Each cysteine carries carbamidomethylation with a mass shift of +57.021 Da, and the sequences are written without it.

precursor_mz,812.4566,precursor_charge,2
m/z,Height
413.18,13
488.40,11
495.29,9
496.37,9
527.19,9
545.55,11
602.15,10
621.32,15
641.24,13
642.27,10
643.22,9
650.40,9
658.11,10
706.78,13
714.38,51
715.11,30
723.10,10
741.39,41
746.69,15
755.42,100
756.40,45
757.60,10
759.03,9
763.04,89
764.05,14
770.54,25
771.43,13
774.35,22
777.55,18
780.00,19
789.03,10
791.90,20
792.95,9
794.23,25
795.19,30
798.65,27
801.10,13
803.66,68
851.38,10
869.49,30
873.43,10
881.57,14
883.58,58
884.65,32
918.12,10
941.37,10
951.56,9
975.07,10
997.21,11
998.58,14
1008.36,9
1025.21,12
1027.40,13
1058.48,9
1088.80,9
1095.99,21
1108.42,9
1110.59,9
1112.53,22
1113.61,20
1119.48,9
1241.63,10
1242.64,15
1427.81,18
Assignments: y_12++ (714.38) | b_6+ (741.39) | y_7+ (755.42) | y_7+ 13C (756.40) | y_13++ (763.04) | precursor-H2O++ (803.66) | b_7-H2O+ (851.38) | b_7+ (869.49) | y_8+ (883.58) | y_8+ 13C (884.65) | y_9+ (998.58) | y_10+ (1112.53) | y_11+ (1241.63) | y_12+ (1427.81)
Likeliest peptide: VPWENDKPTVVALR
Confidence: 99%
Modifications: none
Theoretical neutral mass: 1622.8780 Da
Mass error: +12.7 ppm
Matched intensity: 47%
Backbone bonds with an ion: 7 of 13
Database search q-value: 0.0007
Order not shown by the fragments: P8-R14

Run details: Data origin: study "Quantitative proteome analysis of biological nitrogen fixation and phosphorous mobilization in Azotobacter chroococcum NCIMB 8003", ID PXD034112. The sample: organism: Azotobacter chroococcum; strain: NCIMB 8003; material: cells. For digestion, trypsin was used. The instrument was Orbitrap Fusion, and the fragmentation method was CID. MS2 resolution: low (0.5 m/z tolerance).